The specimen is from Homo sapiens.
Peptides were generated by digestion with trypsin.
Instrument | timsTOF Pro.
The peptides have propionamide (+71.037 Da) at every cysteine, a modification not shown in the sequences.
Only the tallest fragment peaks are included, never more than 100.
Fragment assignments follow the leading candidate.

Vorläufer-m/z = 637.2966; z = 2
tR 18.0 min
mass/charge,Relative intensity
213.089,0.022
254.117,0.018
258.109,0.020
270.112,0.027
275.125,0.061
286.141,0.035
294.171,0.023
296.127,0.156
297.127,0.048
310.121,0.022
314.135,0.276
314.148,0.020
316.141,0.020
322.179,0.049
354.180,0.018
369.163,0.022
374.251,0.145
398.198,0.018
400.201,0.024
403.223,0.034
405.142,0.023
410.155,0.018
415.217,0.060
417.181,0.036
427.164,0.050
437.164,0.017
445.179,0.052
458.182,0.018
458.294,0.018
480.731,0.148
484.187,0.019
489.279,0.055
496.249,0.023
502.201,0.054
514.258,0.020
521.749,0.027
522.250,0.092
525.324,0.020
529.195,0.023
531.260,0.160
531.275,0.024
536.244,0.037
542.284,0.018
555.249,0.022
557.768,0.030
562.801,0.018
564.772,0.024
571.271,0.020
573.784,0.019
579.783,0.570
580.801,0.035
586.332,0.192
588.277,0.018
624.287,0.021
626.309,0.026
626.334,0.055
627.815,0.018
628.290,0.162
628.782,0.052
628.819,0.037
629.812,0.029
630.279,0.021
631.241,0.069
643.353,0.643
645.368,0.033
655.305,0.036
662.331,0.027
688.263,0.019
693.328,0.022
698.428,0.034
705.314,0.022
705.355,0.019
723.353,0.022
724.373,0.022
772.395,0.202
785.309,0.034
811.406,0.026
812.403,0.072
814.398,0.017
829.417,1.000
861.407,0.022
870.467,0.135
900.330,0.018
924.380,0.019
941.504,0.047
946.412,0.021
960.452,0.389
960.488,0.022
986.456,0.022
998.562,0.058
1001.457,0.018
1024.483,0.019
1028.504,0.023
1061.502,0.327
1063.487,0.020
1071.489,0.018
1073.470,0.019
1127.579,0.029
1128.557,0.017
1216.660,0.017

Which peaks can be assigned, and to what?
{"y3+ +KAR": 374.251, "y4+ +D": 489.279, "y5+ +P": 586.332, "y6+ +G": 643.353, "y6++": 322.179, "y7+ +E": 772.395, "y8+ +G": 829.417, "y8++": 415.217, "y9+ +M": 960.452, "y9++": 480.731, "y10+ +T": 1061.502, "y10++": 531.260, "y11++ +P": 579.783, "b2+ +DP": 213.089, "b3+ +T": 314.135, "b4+ +M": 445.179, "b5+ +G": 502.201, "b6+ +E": 631.241, "b7+ +G": 688.263, "b8+ +P": 785.309, "b9+ +D": 900.330, "y6-NH3+": 626.334, "y8-H2O+": 811.406, "y8-NH3+": 812.403, "y10-H2O++": 522.250, "y11-NH3++": 571.271, "b3-H2O+": 296.127, "b4-H2O+": 427.164, "b5-H2O+": 484.187, "a3+": 286.141, "a4+": 417.181, "p-H2O++": 628.290, "p-NH3++": 628.782}

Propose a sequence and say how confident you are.
DPTMGEGPDKAR
Reliability: almost certain